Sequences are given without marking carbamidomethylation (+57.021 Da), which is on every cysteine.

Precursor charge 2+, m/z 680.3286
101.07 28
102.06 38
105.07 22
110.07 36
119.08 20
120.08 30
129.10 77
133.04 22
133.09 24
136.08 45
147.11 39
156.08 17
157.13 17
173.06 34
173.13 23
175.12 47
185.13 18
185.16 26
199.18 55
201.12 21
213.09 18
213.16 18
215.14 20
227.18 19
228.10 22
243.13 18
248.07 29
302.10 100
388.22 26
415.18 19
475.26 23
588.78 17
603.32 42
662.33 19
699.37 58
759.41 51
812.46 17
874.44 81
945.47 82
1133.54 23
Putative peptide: DGELADGVQAQTR (99%)
Precursor error: +0.0 ppm | Cleavages seen: 8 of 12 | Protein match: Translation initiation inhibitor (GL50803_00480, A8BH09) | Position in protein: 35-47 | Measured neutral mass: 1358.643 Da | Residues the ladder does not order: D1-G2, G7-V8, A10-T12
Peak annotations: 101.07: immonium Q | 102.06: immonium E | 173.06: b2 | 175.12: y1 | 302.10: b3 | 415.18: b4 | 475.26: y4 | 603.32: y5 | 759.41: y7 | 874.44: y8 | 945.47: y9

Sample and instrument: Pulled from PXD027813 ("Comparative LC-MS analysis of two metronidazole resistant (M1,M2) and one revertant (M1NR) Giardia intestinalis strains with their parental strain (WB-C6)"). The sample is from Giardia lamblia ATCC 50803. Sample details: material: trophozoite cells; medium: TYI-S-33; strain: WB-C6; genotype: parental, metronidazole sensitive. Enzymatic digestion was performed using trypsin. Fragment spectra were generated by HCD and measured on Q Exactive Plus.